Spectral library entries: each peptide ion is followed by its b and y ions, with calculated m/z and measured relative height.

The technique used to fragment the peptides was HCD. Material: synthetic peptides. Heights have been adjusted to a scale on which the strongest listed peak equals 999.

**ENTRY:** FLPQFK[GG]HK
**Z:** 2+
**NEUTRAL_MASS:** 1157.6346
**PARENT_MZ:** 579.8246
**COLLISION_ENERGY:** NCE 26
|m/z|I(rel)|assignment|
|:---|:---|:---|
|147.113|10|y(1)|
|261.160|80|b(2)|
|284.172|10|y(2)|
|449.748|999|y(6)++|
|506.290|50|y(7)++|
|526.310|10|y(3)|
|673.378|40|y(4)|
|801.437|20|y(5)|
|898.489|360|y(6)|
//

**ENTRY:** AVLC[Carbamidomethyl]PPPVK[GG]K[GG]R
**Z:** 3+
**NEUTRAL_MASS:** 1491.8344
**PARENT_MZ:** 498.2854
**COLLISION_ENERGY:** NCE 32
|m/z|I(rel)|assignment|
|:---|:---|:---|
|171.113|150|b(2)|
|175.119|20|y(1)|
|284.197|40|b(3)|
|417.257|20|y(2)|
|428.262|150|y(5)++|
|444.228|10|b(4)|
|476.788|559|y(6)++|
|525.314|999|y(7)++|
|605.330|60|y(8)++|
|659.395|50|y(3)|
|758.463|30|y(4)|
|855.516|220|y(5)|
|952.569|220|y(6)|
|1049.621|200|y(7)|
//

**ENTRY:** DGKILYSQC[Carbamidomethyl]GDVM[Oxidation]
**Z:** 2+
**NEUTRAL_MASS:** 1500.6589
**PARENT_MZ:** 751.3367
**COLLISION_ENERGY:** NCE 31
|m/z|I(rel)|assignment|
|:---|:---|:---|
|166.053|999|y(1)|
|265.122|390|y(2)|
|301.151|160|b(3)|
|380.149|30|y(3)|
|414.235|410|b(4)|
|437.170|70|y(4)|
|527.319|400|b(5)|
|597.201|230|y(5)|
|690.382|330|b(6)|
|725.259|50|y(6)|
|777.414|60|b(7)|
|812.291|130|y(7)|
|905.473|80|b(8)|
|975.355|70|y(8)|
|1065.503|40|b(9)|
|1122.525|20|b(10)|
|1237.552|240|b(11)|
|1336.620|80|b(12)|
//

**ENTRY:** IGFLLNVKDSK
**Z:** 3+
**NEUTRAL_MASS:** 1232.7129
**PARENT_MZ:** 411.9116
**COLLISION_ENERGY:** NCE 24
|m/z|I(rel)|assignment|
|:---|:---|:---|
|147.113|30|y(1)|
|171.113|120|b(2)|
|234.145|410|y(2)|
|318.181|200|b(3)|
|345.693|20|y(6)++|
|349.172|40|y(3)|
|402.235|100|y(7)++|
|431.265|30|b(4)|
|458.777|230|y(8)++|
|477.267|70|y(4)|
|532.311|250|y(9)++|
|560.822|999|y(10)++|
|576.335|50|y(5)|
|690.378|250|y(6)|
|803.462|290|y(7)|
|916.546|100|y(8)|
//

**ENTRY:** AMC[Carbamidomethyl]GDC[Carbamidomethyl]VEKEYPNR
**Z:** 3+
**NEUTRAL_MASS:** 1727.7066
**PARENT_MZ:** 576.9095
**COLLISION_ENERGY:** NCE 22
|m/z|I(rel)|assignment|
|:---|:---|:---|
|203.085|150|b(2)|
|363.116|50|b(3)|
|386.215|40|y(3)|
|549.278|20|y(4)|
|597.782|20|y(9)++|
|655.296|20|y(10)++|
|683.806|290|y(11)++|
|763.822|999|y(12)++|
|829.342|20|y(13)++|
//

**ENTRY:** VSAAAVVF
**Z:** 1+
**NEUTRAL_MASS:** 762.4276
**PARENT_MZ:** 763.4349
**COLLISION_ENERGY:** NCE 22
|m/z|I(rel)|assignment|
|:---|:---|:---|
|265.155|20|y(2)|
|329.182|20|b(4)|
|364.223|20|y(3)|
|400.219|400|b(5)|
|435.260|20|y(4)|
|499.287|999|b(6)|
|506.297|10|y(5)|
|598.356|500|b(7)|
//

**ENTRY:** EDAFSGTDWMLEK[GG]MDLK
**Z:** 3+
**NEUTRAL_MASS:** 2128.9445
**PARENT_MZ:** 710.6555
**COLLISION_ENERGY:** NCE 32
|m/z|I(rel)|assignment|
|:---|:---|:---|
|147.113|320|y(1)|
|245.077|360|b(2)|
|260.197|390|y(2)|
|316.114|250|b(3)|
|375.224|180|y(3)|
|439.226|50|y(6)++|
|495.768|80|y(7)++|
|506.264|250|y(4)|
|654.328|70|y(9)++|
|711.841|60|y(10)++|
|748.402|490|y(5)|
|790.876|70|y(12)++|
|823.310|50|b(8)|
|834.392|200|y(13)++|
|877.445|739|y(6)|
|907.926|90|y(14)++|
|990.529|999|y(7)|
|1121.569|709|y(8)|
|1307.649|260|y(9)|
|1422.676|120|y(10)|
//

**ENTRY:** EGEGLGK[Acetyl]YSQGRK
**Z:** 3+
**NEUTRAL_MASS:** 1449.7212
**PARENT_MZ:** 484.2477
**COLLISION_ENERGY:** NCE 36
|m/z|I(rel)|assignment|
|:---|:---|:---|
|147.113|80|y(1)|
|187.071|360|b(2)|
|288.167|20|y(5)++|
|360.235|170|y(3)|
|369.698|150|y(6)++|
|454.751|200|y(7)++|
|483.262|739|y(8)++|
|488.294|160|y(4)|
|539.804|120|y(9)++|
|568.315|130|y(10)++|
|575.326|669|y(5)|
|661.347|20|y(12)++|
|738.389|999|y(6)|
|908.495|60|y(7)|
|965.516|270|y(8)|
//

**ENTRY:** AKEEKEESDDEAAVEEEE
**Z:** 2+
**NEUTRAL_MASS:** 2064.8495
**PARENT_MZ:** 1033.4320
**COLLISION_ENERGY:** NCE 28
|m/z|I(rel)|assignment|
|:---|:---|:---|
|148.060|404|y(1)|
|200.139|166|b(2)|
|277.103|416|y(2)|
|329.182|83|b(3)|
|406.146|274|y(3)|
|458.225|155|b(4)|
|535.188|380|y(4)|
|581.249|36|b(10)++|
|586.320|166|b(5)|
|634.257|250|y(5)|
|645.770|143|b(11)++|
|681.289|488|b(12)++|
|705.294|119|y(6)|
|715.362|131|b(6)|
|716.807|999|b(13)++|
|766.342|547|b(14)++|
|776.331|71|y(7)|
|830.863|535|b(15)++|
|844.405|285|b(7)|
|895.384|583|b(16)++|
|905.373|36|y(8)|
|931.437|119|b(8)|
|959.905|404|b(17)++|
|1046.464|214|b(9)|
|1161.491|238|b(10)|
|1290.533|274|b(11)|
|1361.570|428|b(12)|
|1432.607|714|b(13)|
|1531.676|844|b(14)|
|1660.718|238|b(15)|
|1789.761|59|b(16)|
//

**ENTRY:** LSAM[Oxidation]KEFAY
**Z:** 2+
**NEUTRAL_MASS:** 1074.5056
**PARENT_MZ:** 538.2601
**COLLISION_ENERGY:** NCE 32
|m/z|I(rel)|assignment|
|:---|:---|:---|
|182.081|999|y(1)|
|201.123|330|b(2)|
|253.118|280|y(2)|
|272.160|60|b(3)|
|400.187|20|y(3)|
|419.196|90|b(4)|
|438.202|60|y(7)++|
|447.723|60|b(8)++|
|547.291|40|b(5)|
|657.324|320|y(5)|
|676.333|200|b(6)|
|804.360|230|y(6)|
|823.402|180|b(7)|
|875.397|280|y(7)|
|894.439|170|b(8)|
|962.429|430|y(8)|
//

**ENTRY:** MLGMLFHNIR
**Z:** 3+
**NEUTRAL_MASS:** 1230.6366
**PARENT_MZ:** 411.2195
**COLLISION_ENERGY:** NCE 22
|m/z|I(rel)|assignment|
|:---|:---|:---|
|175.119|20|y(1)|
|245.132|90|b(2)|
|270.156|30|y(4)++|
|302.153|80|b(3)|
|343.690|60|y(5)++|
|400.232|120|y(6)++|
|402.246|60|y(3)|
|465.753|70|y(7)++|
|494.263|999|y(8)++|
|539.305|130|y(4)|
|550.805|589|y(9)++|
|686.373|140|y(5)|
|799.457|60|y(6)|
//

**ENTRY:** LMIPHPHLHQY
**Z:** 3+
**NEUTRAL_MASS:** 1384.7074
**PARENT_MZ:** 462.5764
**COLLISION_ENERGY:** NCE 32
|m/z|I(rel)|assignment|
|:---|:---|:---|
|104.051|60|imm M|
|182.081|370|y(1)|
|245.132|310|b(2)|
|310.140|130|y(2)|
|397.701|90|y(6)++|
|447.199|260|y(3)|
|466.230|250|y(7)++|
|514.757|380|y(8)++|
|560.283|110|y(4)|
|697.342|140|y(5)|
|794.394|999|y(6)|
|931.453|30|y(7)|
|1028.506|160|y(8)|
//